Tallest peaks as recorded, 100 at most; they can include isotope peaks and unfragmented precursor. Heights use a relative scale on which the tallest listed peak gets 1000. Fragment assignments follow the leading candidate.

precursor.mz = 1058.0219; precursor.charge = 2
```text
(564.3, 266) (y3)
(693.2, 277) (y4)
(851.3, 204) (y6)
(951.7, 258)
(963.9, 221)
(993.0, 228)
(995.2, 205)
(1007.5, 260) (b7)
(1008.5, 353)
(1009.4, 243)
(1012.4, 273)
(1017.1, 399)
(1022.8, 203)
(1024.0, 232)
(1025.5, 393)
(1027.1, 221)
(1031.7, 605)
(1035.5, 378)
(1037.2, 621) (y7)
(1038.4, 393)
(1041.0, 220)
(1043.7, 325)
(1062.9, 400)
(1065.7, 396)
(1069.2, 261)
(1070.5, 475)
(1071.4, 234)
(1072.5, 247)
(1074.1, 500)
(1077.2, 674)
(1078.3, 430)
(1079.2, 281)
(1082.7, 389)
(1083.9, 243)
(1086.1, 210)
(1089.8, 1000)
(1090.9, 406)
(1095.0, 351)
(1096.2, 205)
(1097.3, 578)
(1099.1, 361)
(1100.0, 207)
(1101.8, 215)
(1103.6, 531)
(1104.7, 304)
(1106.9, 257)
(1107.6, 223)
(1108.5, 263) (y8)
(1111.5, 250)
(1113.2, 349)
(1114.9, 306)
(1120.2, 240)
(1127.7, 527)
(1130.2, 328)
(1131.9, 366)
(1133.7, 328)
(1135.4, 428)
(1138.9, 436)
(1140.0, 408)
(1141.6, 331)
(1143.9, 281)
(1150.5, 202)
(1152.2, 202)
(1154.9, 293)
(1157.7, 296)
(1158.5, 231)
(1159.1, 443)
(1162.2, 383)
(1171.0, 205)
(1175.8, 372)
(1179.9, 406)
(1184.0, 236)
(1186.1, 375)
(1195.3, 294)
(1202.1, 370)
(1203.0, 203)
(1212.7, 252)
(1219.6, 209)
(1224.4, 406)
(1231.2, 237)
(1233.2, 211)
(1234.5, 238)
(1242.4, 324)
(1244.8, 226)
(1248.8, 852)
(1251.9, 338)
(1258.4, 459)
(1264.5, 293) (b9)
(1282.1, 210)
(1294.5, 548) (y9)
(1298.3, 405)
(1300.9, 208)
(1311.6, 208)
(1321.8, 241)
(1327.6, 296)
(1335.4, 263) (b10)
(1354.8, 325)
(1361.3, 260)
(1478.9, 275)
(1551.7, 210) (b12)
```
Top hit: [+229.1629]-SC[+57.0215]VSSAWAWASEGMK[+229.1629] (prob. 90%)
Precursor mass error: -1.8 ppm; Share of listed intensity explained: 10%; Bonds covered: 7 of 14; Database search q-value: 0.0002; Protein: Nostrin (NOSTRIN, Q8IVI9); Residues: 66-80; Protein's organism: Homo sapiens; Neutral mass: 2114.029 Da; Order not fixed by the main ion series: S1-A6, G13-K15

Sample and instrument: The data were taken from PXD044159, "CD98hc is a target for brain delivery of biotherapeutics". Species of origin: Homo sapiens. The digesting enzyme was trypsin. Mass spectrometer Orbitrap Fusion, fragmentation CID. Fragment masses are of low resolution, good to about 0.5 m/z.